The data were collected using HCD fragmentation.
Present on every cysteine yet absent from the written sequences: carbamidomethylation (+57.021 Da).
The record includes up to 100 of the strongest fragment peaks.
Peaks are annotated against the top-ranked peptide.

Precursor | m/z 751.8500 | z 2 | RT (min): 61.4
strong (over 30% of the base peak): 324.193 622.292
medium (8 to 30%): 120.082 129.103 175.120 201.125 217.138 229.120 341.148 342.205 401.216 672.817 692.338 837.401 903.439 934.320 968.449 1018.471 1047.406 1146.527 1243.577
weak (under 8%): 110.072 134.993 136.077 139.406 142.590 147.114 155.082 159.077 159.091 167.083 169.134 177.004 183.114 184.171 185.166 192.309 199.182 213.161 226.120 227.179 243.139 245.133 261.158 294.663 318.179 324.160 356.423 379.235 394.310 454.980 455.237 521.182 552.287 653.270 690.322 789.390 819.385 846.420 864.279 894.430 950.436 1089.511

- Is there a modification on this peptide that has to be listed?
  No modifications to list.

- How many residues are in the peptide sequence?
  16 residues in total.

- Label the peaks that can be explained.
  175.120 = y1, 401.216 = y3, 692.338 = y6, 789.390 = y7, 846.420 = y8, 903.439 = y9, 1018.471 = y10, 1089.511 = y11, 1146.527 = y12, 1243.577 = y13, 622.292 = y13++, 672.817 = y14++, 159.077 = b2, 155.082 = PG internal, 226.120 = PGA internal, 341.148 = PGAD internal, 120.082 = immonium F

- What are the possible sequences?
  SATPGADGGPSGFPER
Reliability: secure
Runners-up: none found

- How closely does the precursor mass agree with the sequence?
  The deviation from the calculated m/z of 751.8471 is +3.8 ppm.

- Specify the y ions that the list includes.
  y1, y3, y6, y7, y8, y9, y10, y11, y12, y13 and y14.